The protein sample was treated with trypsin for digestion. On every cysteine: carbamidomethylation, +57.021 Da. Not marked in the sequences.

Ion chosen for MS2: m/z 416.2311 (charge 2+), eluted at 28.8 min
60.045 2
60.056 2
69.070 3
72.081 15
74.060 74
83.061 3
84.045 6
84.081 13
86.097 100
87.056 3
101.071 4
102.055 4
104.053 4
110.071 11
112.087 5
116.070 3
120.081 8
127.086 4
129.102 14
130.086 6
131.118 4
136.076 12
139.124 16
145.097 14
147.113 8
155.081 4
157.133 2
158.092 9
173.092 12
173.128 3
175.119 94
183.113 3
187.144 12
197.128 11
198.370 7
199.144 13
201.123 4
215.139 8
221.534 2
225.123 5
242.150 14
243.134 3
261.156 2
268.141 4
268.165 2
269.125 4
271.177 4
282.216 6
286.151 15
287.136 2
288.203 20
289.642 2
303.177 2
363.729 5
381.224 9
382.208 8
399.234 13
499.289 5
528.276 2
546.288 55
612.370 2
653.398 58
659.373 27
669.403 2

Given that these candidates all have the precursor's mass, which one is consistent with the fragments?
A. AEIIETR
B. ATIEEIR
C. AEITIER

B = ATIEEIR. Matches among the b and y ions: 1 for A, 5 for B and 1 for C.

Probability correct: 95%
Marked peaks:
Imm-L/I	86.097
y1+	175.119
Imm-T	74.060
y4+	546.288
y5+	659.373
y2+	288.203
a2+	145.097
y3-H2O+	399.234
int TI-CO	187.144
b2+	173.092
int TI-H2O	197.128
y1-NH3+	158.092
int TI	215.139
Imm-E-H2O	84.045
int IE-H2O	225.123
Imm-R-NH3	112.087
Imm-E	102.055
y2-NH3+	271.177
b2-H2O+	155.081
int IE	243.134
y4-H2O+	528.276
b3-H2O+	268.165